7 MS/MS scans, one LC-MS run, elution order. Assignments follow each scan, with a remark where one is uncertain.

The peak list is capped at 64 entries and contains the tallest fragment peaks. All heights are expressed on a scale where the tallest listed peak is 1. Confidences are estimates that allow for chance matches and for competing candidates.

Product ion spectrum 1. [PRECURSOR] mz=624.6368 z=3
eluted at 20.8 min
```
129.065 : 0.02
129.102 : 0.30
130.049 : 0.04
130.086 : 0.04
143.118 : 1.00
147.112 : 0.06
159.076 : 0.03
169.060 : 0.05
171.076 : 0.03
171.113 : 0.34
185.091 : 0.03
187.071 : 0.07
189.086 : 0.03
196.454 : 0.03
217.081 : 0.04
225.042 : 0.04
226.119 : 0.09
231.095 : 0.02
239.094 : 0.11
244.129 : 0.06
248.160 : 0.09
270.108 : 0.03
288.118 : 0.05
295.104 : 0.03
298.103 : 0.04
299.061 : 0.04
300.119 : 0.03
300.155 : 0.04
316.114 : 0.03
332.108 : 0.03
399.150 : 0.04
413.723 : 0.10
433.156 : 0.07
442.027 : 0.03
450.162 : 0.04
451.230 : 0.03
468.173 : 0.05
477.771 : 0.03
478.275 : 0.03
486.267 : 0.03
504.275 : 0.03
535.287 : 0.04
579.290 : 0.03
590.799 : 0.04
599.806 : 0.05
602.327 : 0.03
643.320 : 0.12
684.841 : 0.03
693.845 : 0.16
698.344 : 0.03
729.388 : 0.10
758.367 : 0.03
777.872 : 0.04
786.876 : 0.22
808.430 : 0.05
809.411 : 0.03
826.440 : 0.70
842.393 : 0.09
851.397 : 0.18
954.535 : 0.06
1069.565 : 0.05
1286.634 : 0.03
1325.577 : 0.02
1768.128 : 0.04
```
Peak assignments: no assignments
Possible identities: unknown

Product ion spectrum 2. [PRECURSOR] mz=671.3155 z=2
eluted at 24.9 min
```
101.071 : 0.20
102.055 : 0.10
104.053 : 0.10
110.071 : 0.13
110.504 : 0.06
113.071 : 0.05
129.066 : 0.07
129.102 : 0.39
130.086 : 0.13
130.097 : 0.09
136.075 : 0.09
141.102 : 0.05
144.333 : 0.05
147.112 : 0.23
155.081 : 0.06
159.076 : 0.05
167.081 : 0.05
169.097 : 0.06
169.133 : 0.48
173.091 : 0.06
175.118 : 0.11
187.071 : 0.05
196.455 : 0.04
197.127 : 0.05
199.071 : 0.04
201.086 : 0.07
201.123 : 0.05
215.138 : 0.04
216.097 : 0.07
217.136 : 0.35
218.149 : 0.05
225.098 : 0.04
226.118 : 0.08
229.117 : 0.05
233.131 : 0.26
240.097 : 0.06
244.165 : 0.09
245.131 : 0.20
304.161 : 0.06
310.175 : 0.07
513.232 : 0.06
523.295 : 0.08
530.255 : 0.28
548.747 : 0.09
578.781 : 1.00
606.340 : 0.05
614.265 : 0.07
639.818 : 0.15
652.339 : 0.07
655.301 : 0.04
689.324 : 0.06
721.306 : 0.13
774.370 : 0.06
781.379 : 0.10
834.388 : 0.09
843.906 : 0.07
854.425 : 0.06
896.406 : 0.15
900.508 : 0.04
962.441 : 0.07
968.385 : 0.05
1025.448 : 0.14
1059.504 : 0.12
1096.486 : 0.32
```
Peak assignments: no assignments
Possible identities: unidentified

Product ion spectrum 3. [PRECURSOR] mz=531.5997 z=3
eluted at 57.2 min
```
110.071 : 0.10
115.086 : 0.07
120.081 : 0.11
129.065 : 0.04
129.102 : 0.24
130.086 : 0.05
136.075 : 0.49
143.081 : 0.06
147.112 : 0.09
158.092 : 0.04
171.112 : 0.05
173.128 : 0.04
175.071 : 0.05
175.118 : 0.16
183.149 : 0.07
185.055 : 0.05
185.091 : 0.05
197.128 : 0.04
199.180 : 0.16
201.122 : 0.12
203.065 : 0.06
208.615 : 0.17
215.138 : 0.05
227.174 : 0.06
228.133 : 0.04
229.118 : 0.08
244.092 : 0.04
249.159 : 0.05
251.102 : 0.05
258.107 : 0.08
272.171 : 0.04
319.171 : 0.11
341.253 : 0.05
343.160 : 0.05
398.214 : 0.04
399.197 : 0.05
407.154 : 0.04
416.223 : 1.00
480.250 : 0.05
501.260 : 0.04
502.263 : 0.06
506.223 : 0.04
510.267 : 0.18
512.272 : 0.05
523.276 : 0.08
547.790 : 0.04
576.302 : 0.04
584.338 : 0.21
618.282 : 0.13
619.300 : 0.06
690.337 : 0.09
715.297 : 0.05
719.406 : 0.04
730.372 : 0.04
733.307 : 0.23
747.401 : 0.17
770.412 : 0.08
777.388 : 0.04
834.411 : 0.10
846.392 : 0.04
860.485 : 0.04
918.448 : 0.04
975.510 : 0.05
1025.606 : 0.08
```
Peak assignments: no assignments
Possible identities: no confident match

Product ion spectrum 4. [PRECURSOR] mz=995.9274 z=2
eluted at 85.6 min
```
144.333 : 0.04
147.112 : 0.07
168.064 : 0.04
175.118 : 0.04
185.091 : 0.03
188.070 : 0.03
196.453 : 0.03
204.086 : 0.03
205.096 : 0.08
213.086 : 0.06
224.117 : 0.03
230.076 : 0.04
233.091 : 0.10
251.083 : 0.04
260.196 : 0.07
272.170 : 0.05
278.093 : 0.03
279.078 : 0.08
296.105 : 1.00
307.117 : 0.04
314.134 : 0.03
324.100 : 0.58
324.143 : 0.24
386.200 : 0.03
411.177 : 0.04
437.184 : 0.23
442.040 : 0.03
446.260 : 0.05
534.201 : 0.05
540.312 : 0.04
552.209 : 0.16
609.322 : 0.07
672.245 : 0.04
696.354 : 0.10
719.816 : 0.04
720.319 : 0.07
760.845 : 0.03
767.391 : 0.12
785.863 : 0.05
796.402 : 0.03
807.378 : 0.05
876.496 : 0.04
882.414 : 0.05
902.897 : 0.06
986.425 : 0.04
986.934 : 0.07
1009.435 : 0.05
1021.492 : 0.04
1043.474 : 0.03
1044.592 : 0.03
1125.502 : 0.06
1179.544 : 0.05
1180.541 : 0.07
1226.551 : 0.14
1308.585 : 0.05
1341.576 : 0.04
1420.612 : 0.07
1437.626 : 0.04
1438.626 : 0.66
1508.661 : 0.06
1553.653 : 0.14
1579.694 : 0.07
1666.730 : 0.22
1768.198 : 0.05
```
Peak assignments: no assignments
Possible identities: no peptide assigned
Several fragments fit a peptide of similar m/z: WHSAAEEGLSDC(+57.02)EVFPR/2 at m/z 995.44, with y1 175.12, y2 272.17, b2 324.14, b3 411.18, y6 807.38, y8 1009.44, y10 1179.54, y11 1308.59, y12 1437.63, y13 1508.66, y15 1666.73

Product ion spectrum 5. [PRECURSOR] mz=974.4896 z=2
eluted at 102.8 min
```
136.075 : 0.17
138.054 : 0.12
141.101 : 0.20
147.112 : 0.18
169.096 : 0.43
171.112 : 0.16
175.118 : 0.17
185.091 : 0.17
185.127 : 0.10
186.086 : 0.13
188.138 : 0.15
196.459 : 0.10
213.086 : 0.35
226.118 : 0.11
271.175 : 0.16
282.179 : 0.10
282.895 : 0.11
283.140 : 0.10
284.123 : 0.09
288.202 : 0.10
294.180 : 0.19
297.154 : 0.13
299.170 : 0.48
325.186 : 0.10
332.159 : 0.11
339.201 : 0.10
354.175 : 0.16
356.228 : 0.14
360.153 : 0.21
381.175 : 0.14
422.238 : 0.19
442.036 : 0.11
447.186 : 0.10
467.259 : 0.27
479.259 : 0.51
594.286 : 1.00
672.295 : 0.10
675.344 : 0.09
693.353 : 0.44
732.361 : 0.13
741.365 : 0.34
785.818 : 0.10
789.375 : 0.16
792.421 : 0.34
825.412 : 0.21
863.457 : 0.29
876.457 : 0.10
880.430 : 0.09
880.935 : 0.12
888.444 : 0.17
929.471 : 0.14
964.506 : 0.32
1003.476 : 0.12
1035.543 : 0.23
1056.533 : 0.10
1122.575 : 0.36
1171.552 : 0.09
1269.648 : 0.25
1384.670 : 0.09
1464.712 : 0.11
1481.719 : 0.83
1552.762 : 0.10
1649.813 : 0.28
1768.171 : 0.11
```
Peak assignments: no assignments
Possible identities: no confident match

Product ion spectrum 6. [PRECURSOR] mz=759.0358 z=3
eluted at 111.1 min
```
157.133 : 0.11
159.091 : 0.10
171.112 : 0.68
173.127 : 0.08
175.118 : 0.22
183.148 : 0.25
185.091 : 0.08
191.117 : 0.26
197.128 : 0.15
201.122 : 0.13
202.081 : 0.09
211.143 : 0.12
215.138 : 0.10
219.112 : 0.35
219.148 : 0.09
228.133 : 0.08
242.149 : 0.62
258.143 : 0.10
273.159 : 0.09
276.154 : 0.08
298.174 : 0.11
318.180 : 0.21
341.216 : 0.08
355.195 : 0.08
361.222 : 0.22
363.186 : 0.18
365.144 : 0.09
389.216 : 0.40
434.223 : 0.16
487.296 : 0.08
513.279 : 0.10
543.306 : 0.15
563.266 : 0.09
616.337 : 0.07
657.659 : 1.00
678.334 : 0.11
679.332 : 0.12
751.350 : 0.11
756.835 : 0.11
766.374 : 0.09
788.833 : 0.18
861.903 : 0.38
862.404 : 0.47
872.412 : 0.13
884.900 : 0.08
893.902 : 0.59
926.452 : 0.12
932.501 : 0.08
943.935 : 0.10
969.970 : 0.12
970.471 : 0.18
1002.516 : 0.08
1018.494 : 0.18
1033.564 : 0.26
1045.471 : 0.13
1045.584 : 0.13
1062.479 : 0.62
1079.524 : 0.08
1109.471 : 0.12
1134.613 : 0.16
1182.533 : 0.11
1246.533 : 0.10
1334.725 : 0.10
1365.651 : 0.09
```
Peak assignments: no assignments
Possible identities: unknown

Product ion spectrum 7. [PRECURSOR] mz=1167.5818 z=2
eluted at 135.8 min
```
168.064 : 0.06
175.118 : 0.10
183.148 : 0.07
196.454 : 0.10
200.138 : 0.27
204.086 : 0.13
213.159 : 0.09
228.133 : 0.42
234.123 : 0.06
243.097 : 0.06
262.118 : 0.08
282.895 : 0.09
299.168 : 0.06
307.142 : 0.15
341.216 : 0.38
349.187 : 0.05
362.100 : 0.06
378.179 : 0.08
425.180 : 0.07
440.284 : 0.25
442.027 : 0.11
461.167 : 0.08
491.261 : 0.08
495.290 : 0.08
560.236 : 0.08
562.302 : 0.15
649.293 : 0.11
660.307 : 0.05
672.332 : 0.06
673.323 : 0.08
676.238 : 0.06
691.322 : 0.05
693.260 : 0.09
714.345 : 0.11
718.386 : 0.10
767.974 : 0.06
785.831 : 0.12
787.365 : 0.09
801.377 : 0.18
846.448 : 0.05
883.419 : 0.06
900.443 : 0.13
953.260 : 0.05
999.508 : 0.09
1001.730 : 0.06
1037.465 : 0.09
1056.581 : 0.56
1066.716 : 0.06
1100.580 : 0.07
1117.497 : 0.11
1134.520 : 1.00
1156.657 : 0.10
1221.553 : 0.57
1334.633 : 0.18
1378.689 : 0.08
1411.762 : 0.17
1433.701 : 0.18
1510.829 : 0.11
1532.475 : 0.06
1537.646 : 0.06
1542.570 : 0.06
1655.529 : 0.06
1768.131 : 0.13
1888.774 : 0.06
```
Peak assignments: no assignments
Possible identities: no peptide assigned

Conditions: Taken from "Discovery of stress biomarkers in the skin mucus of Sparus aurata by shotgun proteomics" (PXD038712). Species sampled: Sparus aurata. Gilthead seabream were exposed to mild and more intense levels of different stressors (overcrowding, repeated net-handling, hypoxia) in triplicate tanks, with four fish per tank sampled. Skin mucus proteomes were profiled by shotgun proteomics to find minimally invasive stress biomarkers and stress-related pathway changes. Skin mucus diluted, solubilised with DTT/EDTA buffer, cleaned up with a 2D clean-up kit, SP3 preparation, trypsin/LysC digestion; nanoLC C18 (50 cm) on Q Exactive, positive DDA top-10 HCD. The sample: material: skin mucus; treatment: hypoxia. Proteolysis: trypsin. Data acquired on Q Exactive.